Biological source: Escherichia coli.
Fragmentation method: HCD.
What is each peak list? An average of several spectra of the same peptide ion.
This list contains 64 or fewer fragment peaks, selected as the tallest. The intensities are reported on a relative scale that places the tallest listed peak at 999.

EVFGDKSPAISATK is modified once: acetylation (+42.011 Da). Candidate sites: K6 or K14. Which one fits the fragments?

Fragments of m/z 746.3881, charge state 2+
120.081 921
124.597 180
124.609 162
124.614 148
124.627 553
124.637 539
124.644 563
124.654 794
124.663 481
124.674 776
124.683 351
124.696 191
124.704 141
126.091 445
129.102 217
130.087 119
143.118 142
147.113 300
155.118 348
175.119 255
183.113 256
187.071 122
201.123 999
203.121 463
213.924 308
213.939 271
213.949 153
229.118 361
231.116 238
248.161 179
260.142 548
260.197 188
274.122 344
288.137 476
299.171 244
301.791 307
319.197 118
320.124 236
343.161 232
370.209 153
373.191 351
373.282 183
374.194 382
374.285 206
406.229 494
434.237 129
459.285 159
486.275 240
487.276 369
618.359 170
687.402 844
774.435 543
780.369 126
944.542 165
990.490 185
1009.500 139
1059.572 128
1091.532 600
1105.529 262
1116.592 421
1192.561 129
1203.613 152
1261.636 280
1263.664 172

Compatible with y_4 at 406.229, y_7 at 687.402 and y_8 at 774.435: K6. Not compatible: K14. EVFGDK[Acetyl]SPAISATK, modified at K6.

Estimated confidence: 99%
Marked peaks: y_1 (147.113), y_2 (248.161), y_3 (319.197), y_4 (406.229), y_7 (687.402), y_8 (774.435), y_9 (944.542), y_10 (1059.572), y_11 (1116.592), y_12 (1263.664), b_2 (229.118), y_1-H2O (129.102), y_1-NH3 (130.087), a_2 (201.123), int FGD (320.124), int GDK[Acetyl] (343.161), F immonium (120.081), K(ac)-NH3 immonium (126.091), K(ac) immonium (143.118)